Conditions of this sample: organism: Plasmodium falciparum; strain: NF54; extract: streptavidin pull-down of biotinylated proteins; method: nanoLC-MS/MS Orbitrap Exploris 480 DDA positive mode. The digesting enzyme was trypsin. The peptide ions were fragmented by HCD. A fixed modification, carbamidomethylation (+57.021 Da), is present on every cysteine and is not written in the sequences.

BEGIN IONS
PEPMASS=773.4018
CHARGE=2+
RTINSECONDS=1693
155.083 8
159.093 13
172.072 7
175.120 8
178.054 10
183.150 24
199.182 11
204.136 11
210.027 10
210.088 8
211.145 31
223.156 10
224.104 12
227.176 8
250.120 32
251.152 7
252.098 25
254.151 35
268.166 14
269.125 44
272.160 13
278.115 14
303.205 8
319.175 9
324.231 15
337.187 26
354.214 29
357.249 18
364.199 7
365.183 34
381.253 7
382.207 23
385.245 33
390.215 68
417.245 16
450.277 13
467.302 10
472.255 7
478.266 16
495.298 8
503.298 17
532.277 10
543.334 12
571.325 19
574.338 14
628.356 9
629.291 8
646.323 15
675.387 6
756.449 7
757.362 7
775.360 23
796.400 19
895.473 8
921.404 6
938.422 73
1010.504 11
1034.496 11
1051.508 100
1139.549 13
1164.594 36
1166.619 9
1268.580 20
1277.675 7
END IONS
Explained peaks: y3 +GVK = 303.205, y4 +N = 417.245, y5 +D = 532.277, y6 +N = 646.323, y7 +E = 775.360, y8 +Y = 938.422, y9 +I = 1051.508, y10 +I = 1164.594, y11 +L = 1277.675, b2 +NG = 172.072, b3 +P = 269.125, b4 +L = 382.207, b5 +I = 495.298, y6-17 = 629.291, y8-17 = 921.404, b3-17 = 252.098, b4-18 = 364.199, b4-17 = 365.183, b5-17 = 478.266, a4 = 354.214, a5 = 467.302, internal-GP = 155.083, internal-PL-28 = 183.150, internal-LI-28 = 199.182, internal-PL = 211.145, internal-LI = 227.176, internal-GPL = 268.166, internal-PLI = 324.231, internal-GPLI = 381.253
Call: NGPLIIYENDNGVK (0.99)
Chemical formula: C68H108N18O23 | Theoretical neutral mass: 1544.7835 Da | Precursor mass error: +3.6 ppm | Intensity explained: 54% | Bond coverage: 10 of 13 | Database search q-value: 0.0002 | Stretches of unproven order: N1-G2, G12-K14